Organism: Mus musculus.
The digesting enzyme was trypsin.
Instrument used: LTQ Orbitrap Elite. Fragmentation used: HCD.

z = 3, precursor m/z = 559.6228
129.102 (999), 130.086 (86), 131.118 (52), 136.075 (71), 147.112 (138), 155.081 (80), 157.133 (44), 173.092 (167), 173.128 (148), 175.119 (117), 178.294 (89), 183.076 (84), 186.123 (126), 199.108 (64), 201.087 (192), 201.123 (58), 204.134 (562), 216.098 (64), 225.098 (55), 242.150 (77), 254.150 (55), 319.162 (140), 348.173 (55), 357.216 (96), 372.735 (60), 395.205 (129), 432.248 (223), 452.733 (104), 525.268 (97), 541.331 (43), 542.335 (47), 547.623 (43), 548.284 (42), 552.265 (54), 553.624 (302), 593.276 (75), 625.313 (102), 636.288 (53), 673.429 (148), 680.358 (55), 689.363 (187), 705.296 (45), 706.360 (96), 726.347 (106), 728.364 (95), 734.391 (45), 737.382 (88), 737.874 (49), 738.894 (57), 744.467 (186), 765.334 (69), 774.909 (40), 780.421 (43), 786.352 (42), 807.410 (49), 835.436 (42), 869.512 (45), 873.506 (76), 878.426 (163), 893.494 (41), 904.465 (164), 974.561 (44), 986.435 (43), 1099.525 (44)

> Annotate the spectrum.
ion	m/z
y1 +K	147.11
y2 +G	204.13
y3 +D	319.16
y4 +L	432.25
y6 +LK	673.43
y7 +A	744.47
y7(2+)	372.74
y8 +E	873.51
y9 +T	974.56
y11(2+) +DC[Carbamidomethyl]	625.31
y12(2+) +K	689.36
y13(2+) +V	738.89
b2 +EA	201.09
b13(2+)	737.38
y1-H2O	129.10
y1-NH3	130.09
y2-H2O	186.12
y5-H2O	542.34
y12-H2O(2+)	680.36
b2-H2O	183.08
b5-H2O	525.27
b7-H2O	786.35
b9-H2O	986.44
b10-H2O	1099.53
b13-H2O(2+)	728.36
a2	173.09
prec-H2O(3+)	553.62
int. KLD	357.22

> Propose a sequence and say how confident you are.
EAVKDC[Carbamidomethyl]TEALKLDGK, probability 0.99

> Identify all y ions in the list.
y1, y2, y3, y4, y6, y7, y8, y9, y11, y12 and y13.

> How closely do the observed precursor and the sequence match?
Calculated m/z: 559.6223; error: +0.9 ppm.